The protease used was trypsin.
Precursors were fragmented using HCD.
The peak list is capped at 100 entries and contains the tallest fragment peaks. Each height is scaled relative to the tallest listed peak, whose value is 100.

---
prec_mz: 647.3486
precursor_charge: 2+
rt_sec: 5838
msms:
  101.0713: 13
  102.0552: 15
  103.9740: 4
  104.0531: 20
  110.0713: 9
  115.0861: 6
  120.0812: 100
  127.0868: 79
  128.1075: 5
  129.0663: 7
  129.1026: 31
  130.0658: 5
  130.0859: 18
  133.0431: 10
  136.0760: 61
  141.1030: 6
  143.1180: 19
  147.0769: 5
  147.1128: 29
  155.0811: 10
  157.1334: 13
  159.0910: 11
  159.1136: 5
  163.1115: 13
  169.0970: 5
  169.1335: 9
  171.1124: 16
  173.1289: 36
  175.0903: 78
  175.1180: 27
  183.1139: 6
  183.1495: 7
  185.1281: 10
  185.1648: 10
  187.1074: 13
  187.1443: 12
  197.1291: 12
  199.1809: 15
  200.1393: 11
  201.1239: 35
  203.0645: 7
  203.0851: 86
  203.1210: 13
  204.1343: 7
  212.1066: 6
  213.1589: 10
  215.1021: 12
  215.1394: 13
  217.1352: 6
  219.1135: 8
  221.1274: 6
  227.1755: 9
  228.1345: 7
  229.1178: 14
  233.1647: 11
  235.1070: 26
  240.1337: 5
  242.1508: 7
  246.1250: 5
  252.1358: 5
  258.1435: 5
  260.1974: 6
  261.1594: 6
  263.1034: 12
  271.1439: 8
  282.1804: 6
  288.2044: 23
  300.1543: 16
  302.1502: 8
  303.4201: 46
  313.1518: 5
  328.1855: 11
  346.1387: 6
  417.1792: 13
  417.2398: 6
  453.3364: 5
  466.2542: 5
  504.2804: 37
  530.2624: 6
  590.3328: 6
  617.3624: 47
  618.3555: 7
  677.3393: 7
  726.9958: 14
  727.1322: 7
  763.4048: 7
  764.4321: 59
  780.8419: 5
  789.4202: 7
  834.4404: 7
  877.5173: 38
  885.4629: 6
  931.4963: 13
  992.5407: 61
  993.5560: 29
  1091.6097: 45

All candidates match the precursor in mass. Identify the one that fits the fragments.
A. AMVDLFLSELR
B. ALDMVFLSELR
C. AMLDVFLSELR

(A)
Matched b and y ions: 14 for A, 10 for B and 10 for C.

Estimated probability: 0.99
Labelled peaks: imm(E) 102.0552; imm(M) 104.0531; imm(F) 120.0812; a2 175.0903; y1 175.1180; b2 203.0851; y2 288.2044; b3 302.1502; int(VDL) 328.1855; b4 417.1792; y3 417.2398; y4 504.2804; b5 530.2624; y5 617.3624; b6 677.3393; y6 764.4321; y7 877.5173; y8 992.5407; y9 1091.6097